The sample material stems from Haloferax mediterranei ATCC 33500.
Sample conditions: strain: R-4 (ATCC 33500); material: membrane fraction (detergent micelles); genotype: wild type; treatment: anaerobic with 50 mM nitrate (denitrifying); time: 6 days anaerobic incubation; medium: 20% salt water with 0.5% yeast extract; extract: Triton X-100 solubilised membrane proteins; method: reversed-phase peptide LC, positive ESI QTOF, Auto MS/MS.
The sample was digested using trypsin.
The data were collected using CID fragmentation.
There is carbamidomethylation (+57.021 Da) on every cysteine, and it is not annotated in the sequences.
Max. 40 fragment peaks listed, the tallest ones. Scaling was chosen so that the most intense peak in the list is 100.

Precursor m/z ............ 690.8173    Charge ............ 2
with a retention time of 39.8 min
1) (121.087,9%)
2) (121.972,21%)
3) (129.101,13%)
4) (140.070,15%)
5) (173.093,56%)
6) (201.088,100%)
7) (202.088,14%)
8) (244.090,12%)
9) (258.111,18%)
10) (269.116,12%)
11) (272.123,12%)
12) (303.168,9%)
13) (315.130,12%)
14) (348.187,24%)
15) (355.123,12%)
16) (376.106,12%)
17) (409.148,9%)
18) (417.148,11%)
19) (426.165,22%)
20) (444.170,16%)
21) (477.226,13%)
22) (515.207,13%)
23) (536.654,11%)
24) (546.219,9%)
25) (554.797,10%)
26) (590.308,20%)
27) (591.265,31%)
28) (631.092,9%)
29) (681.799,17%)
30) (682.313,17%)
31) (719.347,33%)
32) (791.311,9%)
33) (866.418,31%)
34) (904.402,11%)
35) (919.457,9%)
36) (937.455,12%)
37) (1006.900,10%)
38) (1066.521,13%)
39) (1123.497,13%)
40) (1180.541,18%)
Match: AEGGEAFELENSK
Match confidence: confident, 99%
Mods: none; Elemental formula: C58H89N15O24; Calculated monoisotopic mass: 1379.6205 Da; Mass error: -0.3 ppm; Neutral mass: 1379.620 Da; Stretches of unproven order: A1-E2, N11-K13
Peak labels: 201.088: b2, 173.093: a2, 719.347: y6, 866.418: y7, 348.187: y3, 426.165: b5-H2O, 590.308: y5, 1180.541: y11, 258.111: b3, 681.799: parent-H2O^2, 682.313: parent-NH3^2, 444.170: b5, 477.226: y4, 515.207: b6, 129.101: y1-H2O, 1066.521: y9, 244.090: int(EN), 937.455: y8, 315.130: b4, 904.402: b9, 791.311: b8, 919.457: y8-H2O